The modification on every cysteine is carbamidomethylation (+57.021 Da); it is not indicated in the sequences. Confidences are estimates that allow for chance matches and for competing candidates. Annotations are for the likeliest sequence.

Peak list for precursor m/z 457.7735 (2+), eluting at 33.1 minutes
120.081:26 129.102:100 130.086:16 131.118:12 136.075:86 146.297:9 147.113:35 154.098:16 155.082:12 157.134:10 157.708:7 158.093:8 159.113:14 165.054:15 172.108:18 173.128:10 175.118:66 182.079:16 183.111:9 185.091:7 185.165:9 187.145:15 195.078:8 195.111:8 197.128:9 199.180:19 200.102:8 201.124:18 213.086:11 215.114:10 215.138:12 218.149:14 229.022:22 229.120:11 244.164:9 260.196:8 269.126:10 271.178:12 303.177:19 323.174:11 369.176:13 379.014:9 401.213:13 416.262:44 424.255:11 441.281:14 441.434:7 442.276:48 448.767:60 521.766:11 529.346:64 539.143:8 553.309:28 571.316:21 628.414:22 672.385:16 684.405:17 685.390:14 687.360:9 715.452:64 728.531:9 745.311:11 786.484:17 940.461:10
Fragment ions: 158.093 y1-NH3, 172.108 a2, 175.118 y1, 200.102 b2, 269.126 b3-H2O, 303.177 y2, 369.176 b4-NH3, 416.262 y3, 448.767 precursor-H2O^2, 529.346 y4, 628.414 y5, 715.452 y6, 786.484 y7
Candidate peptides:
#1 QASVIIQR [0.99]
Mods: none | Molecular formula: C39H71N13O12 | Monoisotopic mass: 913.5345 Da | Precursor error: -2.3 ppm | Bond coverage: 7 of 7 | From protein: Unconventional myosin-IXa (MYO9A, B2RTY4) | Residues: 1044-1051 | Organism: Homo sapiens

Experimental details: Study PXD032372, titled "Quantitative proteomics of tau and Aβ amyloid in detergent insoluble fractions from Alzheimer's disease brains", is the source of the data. Source species: Homo sapiens. The sample: material: frontal cortex; clinical group: Alzheimer's disease. Protease: trypsin. The measurements used Orbitrap Eclipse as the mass spectrometer and HCD for fragmentation.